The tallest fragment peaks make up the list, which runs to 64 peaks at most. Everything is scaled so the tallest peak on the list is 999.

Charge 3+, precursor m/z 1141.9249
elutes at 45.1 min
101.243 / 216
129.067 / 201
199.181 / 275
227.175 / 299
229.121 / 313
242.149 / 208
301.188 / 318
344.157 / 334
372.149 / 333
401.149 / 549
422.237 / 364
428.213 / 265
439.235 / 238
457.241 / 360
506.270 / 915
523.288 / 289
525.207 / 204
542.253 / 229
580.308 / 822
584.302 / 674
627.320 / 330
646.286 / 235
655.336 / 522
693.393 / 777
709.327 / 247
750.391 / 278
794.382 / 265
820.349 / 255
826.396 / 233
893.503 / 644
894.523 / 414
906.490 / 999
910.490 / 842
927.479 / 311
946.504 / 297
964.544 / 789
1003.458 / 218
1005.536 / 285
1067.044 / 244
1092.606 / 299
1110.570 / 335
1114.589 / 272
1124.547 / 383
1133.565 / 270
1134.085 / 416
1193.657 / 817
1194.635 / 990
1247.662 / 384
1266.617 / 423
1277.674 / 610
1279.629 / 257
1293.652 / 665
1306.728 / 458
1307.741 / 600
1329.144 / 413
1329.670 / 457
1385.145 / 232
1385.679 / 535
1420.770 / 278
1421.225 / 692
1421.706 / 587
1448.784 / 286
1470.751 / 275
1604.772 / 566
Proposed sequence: LDAGGAVAIASDHNPGSAPMGDLLTQASILGTFQK, probability 90%
PTMs: none; Calculated monoisotopic mass: 3422.7140 Da; Precursor mass error: +11.3 ppm; Bonds covered: 13 of 34; Cleavage: one end was not made by the enzyme
Assignments: 229.121 b2, 242.149 int. AVA, 401.149 int. PMGD, 422.237 y3, 506.270 y4-NH3, 523.288 y4, 580.308 y5, 584.302 b7, 627.320 int. PMGDLL, 655.336 b8, 693.393 y6, 794.382 b18-NH3^2+, 893.503 y8, 910.490 y17^2+, 964.544 y9, 1092.606 y10, 1114.589 y22-H2O^2+, 1193.657 y11, 1306.728 y12, 1307.741 y12 13C, 1604.772 b18

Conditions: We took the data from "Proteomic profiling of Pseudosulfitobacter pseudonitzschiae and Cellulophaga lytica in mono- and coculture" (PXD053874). Species in the dataset: Cellulophaga lytica and Pseudosulfitobacter pseudonitzschiae. Cells harvested from RMAR agar plates, lysed in SDS/DTT buffer by sonication, digested using protein aggregation capture on microparticles; nano-LC (nLC1000) Orbitrap Exploris 480 data-dependent MS/MS, label-free quantification with MaxQuant. Sample conditions: material: cells from agar colonies; medium: RMAR agar (1.2% agar). The protease here was trypsin. The spectra come from Orbitrap Exploris 480, and fragmentation was by HCD.